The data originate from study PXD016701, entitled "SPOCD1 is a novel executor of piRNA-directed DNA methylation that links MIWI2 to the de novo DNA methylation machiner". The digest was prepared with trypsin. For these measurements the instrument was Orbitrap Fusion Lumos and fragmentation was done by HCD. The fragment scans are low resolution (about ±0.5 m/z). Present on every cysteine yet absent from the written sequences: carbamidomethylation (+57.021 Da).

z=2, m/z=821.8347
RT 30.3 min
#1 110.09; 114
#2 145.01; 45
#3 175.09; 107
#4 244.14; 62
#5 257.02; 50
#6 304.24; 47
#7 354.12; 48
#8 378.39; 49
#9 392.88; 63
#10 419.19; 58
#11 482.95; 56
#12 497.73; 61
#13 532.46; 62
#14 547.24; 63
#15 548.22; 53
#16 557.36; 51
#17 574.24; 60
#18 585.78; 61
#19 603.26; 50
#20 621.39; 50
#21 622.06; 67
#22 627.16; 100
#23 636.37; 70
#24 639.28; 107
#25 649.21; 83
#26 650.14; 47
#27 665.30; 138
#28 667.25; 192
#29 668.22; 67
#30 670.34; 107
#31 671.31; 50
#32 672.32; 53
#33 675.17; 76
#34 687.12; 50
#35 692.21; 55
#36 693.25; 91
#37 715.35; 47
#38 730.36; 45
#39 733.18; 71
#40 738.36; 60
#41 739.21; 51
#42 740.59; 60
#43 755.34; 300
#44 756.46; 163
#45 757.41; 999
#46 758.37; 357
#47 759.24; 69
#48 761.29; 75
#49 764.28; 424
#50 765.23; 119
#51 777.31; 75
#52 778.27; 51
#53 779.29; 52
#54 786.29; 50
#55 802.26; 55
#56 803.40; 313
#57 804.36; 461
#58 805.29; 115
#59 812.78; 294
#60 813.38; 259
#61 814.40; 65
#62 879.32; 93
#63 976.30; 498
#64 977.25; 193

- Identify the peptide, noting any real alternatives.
  #1 ENQTGHPDHCYER, 0.99

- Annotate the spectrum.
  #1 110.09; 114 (immonium H)
#2 145.01; 45 (n/a)
#3 175.09; 107 (y1)
#4 244.14; 62 (b2)
#5 257.02; 50 (n/a)
#6 304.24; 47 (y2)
#7 354.12; 48 (b3-H2O)
#8 378.39; 49 (n/a)
#9 392.88; 63 (n/a)
#10 419.19; 58 (n/a)
#11 482.95; 56 (n/a)
#12 497.73; 61 (n/a)
#13 532.46; 62 (n/a)
#14 547.24; 63 (n/a)
#15 548.22; 53 (n/a)
#16 557.36; 51 (n/a)
#17 574.24; 60 (n/a)
#18 585.78; 61 (y9++)
#19 603.26; 50 (n/a)
#20 621.39; 50 (n/a)
#21 622.06; 67 (n/a)
#22 627.16; 100 (y4)
#23 636.37; 70 (y10++)
#24 639.28; 107 (a6)
#25 649.21; 83 (b6-H2O)
#26 650.14; 47 (n/a)
#27 665.30; 138 (n/a)
#28 667.25; 192 (b6)
#29 668.22; 67 (b6 13C)
#30 670.34; 107 (b11++)
#31 671.31; 50 (n/a)
#32 672.32; 53 (n/a)
#33 675.17; 76 (n/a)
#34 687.12; 50 (n/a)
#35 692.21; 55 (n/a)
#36 693.25; 91 (n/a)
#37 715.35; 47 (n/a)
#38 730.36; 45 (n/a)
#39 733.18; 71 (n/a)
#40 738.36; 60 (n/a)
#41 739.21; 51 (n/a)
#42 740.59; 60 (n/a)
#43 755.34; 300 (n/a)
#44 756.46; 163 (n/a)
#45 757.41; 999 (y12++)
#46 758.37; 357 (n/a)
#47 759.24; 69 (n/a)
#48 761.29; 75 (n/a)
#49 764.28; 424 (y5 or b7)
#50 765.23; 119 (n/a)
#51 777.31; 75 (n/a)
#52 778.27; 51 (n/a)
#53 779.29; 52 (n/a)
#54 786.29; 50 (n/a)
#55 802.26; 55 (n/a)
#56 803.40; 313 (n/a)
#57 804.36; 461 (n/a)
#58 805.29; 115 (n/a)
#59 812.78; 294 (precursor-H2O++)
#60 813.38; 259 (n/a)
#61 814.40; 65 (n/a)
#62 879.32; 93 (y6 or b8)
#63 976.30; 498 (y7)
#64 977.25; 193 (y7 13C)

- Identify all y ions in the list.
  y1, y2, y4, y7, y9, y10 and y12.

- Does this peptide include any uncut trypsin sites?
  Count: 0.